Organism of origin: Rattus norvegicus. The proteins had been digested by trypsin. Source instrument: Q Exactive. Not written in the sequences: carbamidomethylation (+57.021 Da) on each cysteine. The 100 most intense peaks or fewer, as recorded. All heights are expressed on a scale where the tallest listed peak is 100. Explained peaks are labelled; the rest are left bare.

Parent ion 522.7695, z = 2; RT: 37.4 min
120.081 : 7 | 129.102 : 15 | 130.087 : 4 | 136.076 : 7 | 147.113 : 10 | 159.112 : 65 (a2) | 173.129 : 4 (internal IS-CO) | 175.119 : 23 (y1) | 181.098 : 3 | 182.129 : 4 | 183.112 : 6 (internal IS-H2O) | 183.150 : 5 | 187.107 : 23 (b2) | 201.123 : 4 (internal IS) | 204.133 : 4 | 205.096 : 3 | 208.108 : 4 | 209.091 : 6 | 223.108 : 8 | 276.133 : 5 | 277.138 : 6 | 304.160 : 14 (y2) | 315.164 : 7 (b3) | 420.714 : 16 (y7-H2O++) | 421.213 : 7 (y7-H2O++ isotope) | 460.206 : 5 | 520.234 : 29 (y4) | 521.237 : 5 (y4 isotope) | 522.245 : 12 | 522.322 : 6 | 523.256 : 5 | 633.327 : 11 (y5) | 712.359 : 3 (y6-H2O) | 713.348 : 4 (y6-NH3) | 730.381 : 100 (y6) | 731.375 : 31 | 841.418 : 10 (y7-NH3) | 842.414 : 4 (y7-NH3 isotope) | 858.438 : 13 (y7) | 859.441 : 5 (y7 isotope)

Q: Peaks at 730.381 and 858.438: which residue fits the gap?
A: A gap of 128.057 fits glutamine (Q), residue mass 128.059.

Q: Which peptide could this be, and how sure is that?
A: SVQPISEER (0.99)

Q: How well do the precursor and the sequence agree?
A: Theoretical m/z 522.7696; mass error -0.3 ppm.

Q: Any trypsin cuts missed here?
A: Missed cleavages: none.

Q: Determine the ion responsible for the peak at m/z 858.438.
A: Assignment for m/z 858.438: y7, i.e. the last 7 residues (QPISEER), charge 1+.

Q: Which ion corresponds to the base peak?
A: mz=730.381; ion=y6; description=the last 6 residues (PISEER), charge 1+